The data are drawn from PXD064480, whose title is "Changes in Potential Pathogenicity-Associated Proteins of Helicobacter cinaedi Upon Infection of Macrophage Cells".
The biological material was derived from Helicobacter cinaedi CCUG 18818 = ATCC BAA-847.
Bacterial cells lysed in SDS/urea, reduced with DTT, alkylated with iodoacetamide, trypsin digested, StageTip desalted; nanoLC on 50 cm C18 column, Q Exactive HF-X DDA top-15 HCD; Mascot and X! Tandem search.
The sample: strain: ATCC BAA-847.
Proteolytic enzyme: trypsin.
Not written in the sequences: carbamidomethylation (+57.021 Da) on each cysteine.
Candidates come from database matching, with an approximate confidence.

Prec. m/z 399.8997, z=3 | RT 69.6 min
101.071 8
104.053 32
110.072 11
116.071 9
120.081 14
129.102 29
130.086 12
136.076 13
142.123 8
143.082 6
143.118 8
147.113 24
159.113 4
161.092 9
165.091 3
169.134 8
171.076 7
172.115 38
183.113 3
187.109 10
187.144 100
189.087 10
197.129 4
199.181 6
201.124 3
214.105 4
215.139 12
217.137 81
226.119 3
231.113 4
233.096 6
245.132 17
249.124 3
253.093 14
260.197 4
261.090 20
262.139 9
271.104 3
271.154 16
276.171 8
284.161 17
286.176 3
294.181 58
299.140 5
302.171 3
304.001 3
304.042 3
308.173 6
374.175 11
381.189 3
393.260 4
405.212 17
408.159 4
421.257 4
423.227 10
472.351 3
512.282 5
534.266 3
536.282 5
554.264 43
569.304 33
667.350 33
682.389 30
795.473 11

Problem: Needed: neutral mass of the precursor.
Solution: 1196.677 Da; that is (m/z − 1.00728) times 3.

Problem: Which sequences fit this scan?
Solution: TISTILGLHDK
Reliability: 0.99

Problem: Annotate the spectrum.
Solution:
| m/z | ion |
|---|---|
| 110.072 | imm H |
| 129.102 | y1-H2O |
| 130.086 | y1-NH3 |
| 147.113 | y1 |
| 187.144 | a2 |
| 197.129 | b2-H2O |
| 215.139 | b2 |
| 262.139 | y2 |
| 284.161 | b3-H2O |
| 302.171 | b3 |
| 308.173 | int GLH |
| 381.189 | y3-H2O |
| 421.257 | int LGLH |
| 512.282 | y4 |
| 569.304 | y5 |
| 682.389 | y6 |
| 795.473 | y7 |

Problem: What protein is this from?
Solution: DUF3972 domain-containing protein (HCBAA847_0420, A0AAI8MHN8), residues 79 to 89.